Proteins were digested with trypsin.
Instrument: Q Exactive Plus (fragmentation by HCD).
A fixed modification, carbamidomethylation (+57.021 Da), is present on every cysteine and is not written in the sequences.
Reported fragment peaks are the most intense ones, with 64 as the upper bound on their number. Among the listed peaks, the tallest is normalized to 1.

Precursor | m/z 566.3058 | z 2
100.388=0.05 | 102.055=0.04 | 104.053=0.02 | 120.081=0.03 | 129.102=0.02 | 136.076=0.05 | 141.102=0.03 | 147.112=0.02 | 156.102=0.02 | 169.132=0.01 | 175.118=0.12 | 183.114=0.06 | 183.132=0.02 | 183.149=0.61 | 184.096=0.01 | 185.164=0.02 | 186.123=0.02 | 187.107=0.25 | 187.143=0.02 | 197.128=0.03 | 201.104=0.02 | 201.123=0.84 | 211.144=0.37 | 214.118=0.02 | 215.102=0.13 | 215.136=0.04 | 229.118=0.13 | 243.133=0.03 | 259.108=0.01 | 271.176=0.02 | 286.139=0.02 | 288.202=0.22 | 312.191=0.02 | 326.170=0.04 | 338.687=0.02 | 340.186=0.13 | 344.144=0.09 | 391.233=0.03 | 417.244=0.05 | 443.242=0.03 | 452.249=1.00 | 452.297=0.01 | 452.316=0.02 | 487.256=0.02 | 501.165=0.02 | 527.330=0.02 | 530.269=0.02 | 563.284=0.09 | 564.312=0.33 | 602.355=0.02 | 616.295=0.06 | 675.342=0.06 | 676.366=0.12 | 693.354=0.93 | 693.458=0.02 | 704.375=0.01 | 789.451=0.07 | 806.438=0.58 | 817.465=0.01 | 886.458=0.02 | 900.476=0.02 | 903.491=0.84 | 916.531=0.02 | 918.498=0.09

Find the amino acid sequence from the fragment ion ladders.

The precursor sits at m/z 566.3058 with charge 2+, so the neutral mass is 1130.597 Da.

y ladder, starting at 19.018 for water plus a proton, read from the C-terminus:
y1 175.118: +156.100 = R
y2 288.202: +113.084 = L/I
y3 417.244: +129.042 = E
y4 564.312: +147.068 = F
y5 693.354: +129.042 = E
y6 806.438: +113.084 = L/I
y7 903.491: +97.053 = P
Gap between the last y ion and the whole peptide (MH+): 228.11 = maybe D + L/I, or E + V; order not shown

b ladder from the N-terminus, baseline proton = 1.007:
b2 229.118: +228.111 = maybe D + L/I, or E + V, or M + P; order not shown
b3 326.170: +97.052 = P

That gives (228.111 Da)PLEFELR; these steps do not settle the rest. Leu and Ile weigh the same, so both are written L.

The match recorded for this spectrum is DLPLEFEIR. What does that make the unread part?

228.111: DL, 228.111 by calculation
Whole peptide: calculated 1130.597 Da, measured 1130.597.

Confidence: confident
Marked peaks:
175.118 → y1
288.202 → y2
417.244 → y3
564.312 → y4
693.354 → y5
806.438 → y6
903.491 → y7
452.249 → y7++
229.118 → b2
326.170 → b3
271.176 → y2-NH3
675.342 → y5-H2O
886.458 → y7-NH3
443.242 → y7-H2O++
201.123 → a2
183.149 → LP-CO internal
211.144 → LP internal
215.136 → LE-CO internal
243.133 → LE internal
340.186 → PLE internal
487.256 → PLEF internal
616.295 → PLEFE internal
102.055 → E immonium
120.081 → F immonium